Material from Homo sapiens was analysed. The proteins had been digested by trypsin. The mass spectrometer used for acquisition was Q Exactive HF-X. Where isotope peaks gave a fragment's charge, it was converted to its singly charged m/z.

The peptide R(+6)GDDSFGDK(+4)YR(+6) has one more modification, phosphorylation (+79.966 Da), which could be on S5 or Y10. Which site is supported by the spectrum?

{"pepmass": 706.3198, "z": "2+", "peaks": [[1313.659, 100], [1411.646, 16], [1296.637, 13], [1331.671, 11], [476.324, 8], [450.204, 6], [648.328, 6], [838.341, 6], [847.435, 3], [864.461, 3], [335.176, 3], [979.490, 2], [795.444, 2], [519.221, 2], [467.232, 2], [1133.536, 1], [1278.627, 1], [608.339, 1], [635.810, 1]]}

Compatible with y3 at 476.324 and y6 at 795.444: S5. Not compatible: Y10. S5 is the modified position, so the peptide reads R(+6)GDDS(ph)FGDK(+4)YR(+6).

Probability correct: 99%
Assigned peaks:
335.176 b3
450.204 b4
476.324 y3
519.221 b5-98
795.444 y6
838.341 b8-98
864.461 y7-98
979.490 y8-98
1133.536 b10-98
1411.646 parent